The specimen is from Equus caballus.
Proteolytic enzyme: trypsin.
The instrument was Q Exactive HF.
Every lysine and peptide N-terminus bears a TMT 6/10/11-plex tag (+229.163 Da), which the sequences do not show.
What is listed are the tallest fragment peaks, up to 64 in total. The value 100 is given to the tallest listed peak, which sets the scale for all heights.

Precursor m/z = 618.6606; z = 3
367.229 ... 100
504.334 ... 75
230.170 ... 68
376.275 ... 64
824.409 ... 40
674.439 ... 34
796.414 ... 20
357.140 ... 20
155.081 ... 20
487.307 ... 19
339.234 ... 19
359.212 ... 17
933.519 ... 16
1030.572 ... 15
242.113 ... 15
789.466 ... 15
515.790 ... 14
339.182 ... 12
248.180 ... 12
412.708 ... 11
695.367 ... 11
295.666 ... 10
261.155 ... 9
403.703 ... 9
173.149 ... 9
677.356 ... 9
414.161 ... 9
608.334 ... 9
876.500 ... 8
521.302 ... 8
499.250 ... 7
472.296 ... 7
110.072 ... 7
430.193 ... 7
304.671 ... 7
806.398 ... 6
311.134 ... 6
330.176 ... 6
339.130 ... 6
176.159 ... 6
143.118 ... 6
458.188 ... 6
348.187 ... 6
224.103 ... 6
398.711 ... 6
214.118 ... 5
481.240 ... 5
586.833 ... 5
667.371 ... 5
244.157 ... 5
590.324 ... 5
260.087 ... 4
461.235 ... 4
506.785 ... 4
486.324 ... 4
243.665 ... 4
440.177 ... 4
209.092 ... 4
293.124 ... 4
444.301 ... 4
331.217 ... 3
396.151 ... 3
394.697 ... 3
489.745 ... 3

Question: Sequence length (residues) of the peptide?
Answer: 14 amino acid residues.

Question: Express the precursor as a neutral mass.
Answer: Evaluating 3 × (m/z − 1.00728) gives 1852.960 Da.

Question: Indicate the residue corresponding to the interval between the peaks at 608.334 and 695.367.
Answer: Taking the difference yields 87.033, in agreement with serine (S), residue mass 87.032.

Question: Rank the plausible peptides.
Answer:
1. HPGSSEPGSDGLQK - 0.99

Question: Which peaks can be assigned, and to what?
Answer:
m/z 110.072: immonium H
m/z 155.081: internal PG
m/z 224.103: internal PGS-H2O
m/z 230.170: intact tag
m/z 242.113: internal PGS
m/z 244.157: y2-NH3++
m/z 260.087: internal GSD
m/z 261.155: b3++
m/z 295.666: b4-H2O++
m/z 304.671: b4++
m/z 339.182: b5-H2O++
m/z 339.234: a1
m/z 348.187: b5++
m/z 357.140: internal PGSD
m/z 367.229: b1
m/z 376.275: y1
m/z 403.703: b6-H2O++
m/z 412.708: b6++
m/z 414.161: internal PGSDG
m/z 458.188: internal PGSSE
m/z 461.235: b7++
m/z 486.324: y2-H2O
m/z 487.307: y2-NH3
m/z 489.745: b8++
m/z 504.334: y2
m/z 506.785: y8-H2O++
m/z 515.790: y8++
m/z 521.302: b3
m/z 590.324: b4-H2O
m/z 608.334: b4
m/z 667.371: a5
m/z 674.439: y4
m/z 677.356: b5-H2O
m/z 695.367: b5
m/z 789.466: y5
m/z 796.414: a6
m/z 806.398: b6-H2O
m/z 824.409: b6
m/z 876.500: y6
m/z 933.519: y7
m/z 1030.572: y8

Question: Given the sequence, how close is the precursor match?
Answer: The calculated value is m/z 618.6634, and the resulting error is -4.6 ppm.

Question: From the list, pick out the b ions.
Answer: b1, b3, b4, b5, b6, b7 and b8.